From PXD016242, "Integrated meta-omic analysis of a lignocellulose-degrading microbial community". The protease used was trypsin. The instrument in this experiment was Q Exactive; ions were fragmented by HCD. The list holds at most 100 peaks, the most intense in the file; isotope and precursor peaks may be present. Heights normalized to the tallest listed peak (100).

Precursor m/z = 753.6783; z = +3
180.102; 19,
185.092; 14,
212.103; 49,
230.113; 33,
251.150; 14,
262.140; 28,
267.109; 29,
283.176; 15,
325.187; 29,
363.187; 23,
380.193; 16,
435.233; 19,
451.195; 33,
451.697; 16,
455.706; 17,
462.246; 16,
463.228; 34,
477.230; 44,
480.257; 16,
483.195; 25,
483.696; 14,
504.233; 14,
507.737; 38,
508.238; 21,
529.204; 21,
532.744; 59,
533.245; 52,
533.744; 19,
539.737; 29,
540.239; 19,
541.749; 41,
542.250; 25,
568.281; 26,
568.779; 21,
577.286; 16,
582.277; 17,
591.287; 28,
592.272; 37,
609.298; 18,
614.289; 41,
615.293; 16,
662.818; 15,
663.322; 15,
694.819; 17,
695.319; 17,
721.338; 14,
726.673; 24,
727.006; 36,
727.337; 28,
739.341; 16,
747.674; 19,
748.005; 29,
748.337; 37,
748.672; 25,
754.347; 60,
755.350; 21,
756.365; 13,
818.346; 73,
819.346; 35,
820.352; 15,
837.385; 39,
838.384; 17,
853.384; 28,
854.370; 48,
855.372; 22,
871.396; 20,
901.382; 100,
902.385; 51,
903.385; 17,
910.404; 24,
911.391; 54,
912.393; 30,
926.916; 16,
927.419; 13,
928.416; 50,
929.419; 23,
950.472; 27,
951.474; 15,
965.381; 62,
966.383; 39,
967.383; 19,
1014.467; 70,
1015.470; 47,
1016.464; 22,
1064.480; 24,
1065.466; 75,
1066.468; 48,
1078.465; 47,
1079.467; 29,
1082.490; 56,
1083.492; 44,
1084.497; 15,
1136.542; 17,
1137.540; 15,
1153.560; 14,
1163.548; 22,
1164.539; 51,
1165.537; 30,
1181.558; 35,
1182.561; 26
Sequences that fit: {"QTIHEFDGPGVIM(+15.99)GM(+15.99)HNTDK": 0.99}
Modifications: oxidation on M13 and oxidation on M15
Elemental formula: C95H147N27O33S2
Precursor mass error: +1.5 ppm
Cleavages seen: 14 of 19
From protein: Isocitrate dehydrogenase [NADP] (Cthe_0285, A3DC45)
Residues: 166-185
Taxon: Acetivibrio thermocellus
Residues whose order the peaks leave open: Q1-T2, I3-H4, P9-G10, G14-M15, D19-K20
Ions assigned: y2 = 262.140; y3 = 363.187; y4 = 477.230; y5 = 614.289; y7 = 818.346; y8 = 965.381; y8²⁺ = 483.195; y9 = 1078.465; y9²⁺ = 539.737; y13²⁺ = 694.819; b2 = 230.113; b4 = 480.257; b5 = 609.298; b6 = 756.365; b7 = 871.396; b8 = 928.416; b10 = 1082.490; b10²⁺ = 541.749; b11 = 1181.558; b11²⁺ = 591.287; b13²⁺ = 721.338; y7-CH4SO = 754.347; y8-CH4SO = 901.382; y8-CH4SO²⁺ = 451.195; y9-CH4SO = 1014.467; y9-CH4SO²⁺ = 507.737; y13-CH4SO²⁺ = 662.818; b2-H2O = 212.103; b3-H2O = 325.187; b4-H2O = 462.246; b4-NH3 = 463.228; b5-NH3 = 592.272; b6-NH3 = 739.341; b7-H2O = 853.384; b7-NH3 = 854.370; b8-H2O = 910.404; b8-NH3 = 911.391; b8-H2O²⁺ = 455.706; b9-H2O²⁺ = 504.233; b10-H2O = 1064.480; b10-NH3 = 1065.466; b10-H2O²⁺ = 532.744; b11-H2O = 1163.548; b11-NH3 = 1164.539; b11-H2O²⁺ = 582.277; a11 = 1153.560; p-H2O³⁺ = 747.674; p-NH3³⁺ = 748.005; internal IH = 251.150; internal HE = 267.109; internal IHE = 380.193; internal HEFD = 529.204; y8-CH4SO²⁺ M+1 = 451.697; y8²⁺ M+1 = 483.696; y9-CH4SO²⁺ M+1 = 508.238; b10-H2O²⁺ M+1 = 533.245; b10-H2O²⁺ M+2 = 533.744; y9²⁺ M+1 = 540.239; b10²⁺ M+1 = 542.250; y5 M+1 = 615.293; y13-CH4SO²⁺ M+1 = 663.322; y13²⁺ M+1 = 695.319; p-NH3³⁺ M+1 = 748.337; p-NH3³⁺ M+2 = 748.672; y7-CH4SO M+1 = 755.350; y7 M+1 = 819.346; y7 M+2 = 820.352; b7-NH3 M+1 = 855.372; y8-CH4SO M+1 = 902.385; y8-CH4SO M+2 = 903.385; b8-NH3 M+1 = 912.393; b8 M+1 = 929.419; y8 M+1 = 966.383; y8 M+2 = 967.383; y9-CH4SO M+1 = 1015.470; y9-CH4SO M+2 = 1016.464; b10-NH3 M+1 = 1066.468; y9 M+1 = 1079.467; b10 M+1 = 1083.492; b10 M+2 = 1084.497; b11-NH3 M+1 = 1165.537; b11 M+1 = 1182.561